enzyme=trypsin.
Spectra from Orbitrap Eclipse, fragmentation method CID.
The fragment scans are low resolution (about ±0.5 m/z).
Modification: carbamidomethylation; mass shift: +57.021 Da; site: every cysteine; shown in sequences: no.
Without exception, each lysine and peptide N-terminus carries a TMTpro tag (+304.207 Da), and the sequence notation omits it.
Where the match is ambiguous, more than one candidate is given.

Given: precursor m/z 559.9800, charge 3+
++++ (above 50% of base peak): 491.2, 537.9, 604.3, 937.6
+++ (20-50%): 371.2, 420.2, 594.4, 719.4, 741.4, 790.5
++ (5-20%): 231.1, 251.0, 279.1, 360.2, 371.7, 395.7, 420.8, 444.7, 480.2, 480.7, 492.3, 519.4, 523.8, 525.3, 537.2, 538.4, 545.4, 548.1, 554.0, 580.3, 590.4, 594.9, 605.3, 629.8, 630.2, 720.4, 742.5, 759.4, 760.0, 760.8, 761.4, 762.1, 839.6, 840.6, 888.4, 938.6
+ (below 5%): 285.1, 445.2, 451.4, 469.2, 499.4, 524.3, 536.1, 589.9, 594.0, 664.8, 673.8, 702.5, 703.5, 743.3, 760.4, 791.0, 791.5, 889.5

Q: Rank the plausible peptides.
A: TIAEAFHIASTGR (99%)

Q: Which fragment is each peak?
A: 537.9 b7^2; 491.2 y5; 604.3 y6; 937.6 b6; 371.2 y7^2; 741.4 y7; 594.4 b8^2; 790.5 b5; 719.4 b4; 420.2 y4; 888.4 y8; 938.6 b6 13C; 629.8 b9^2; 480.2 y9^2; 605.3 y6 13C; 492.3 y5 13C; 590.4 b3; 444.7 y8^2; 519.4 b2; 720.4 b4 13C; 742.5 y7 13C; 580.3 y11^2; 889.5 y8 13C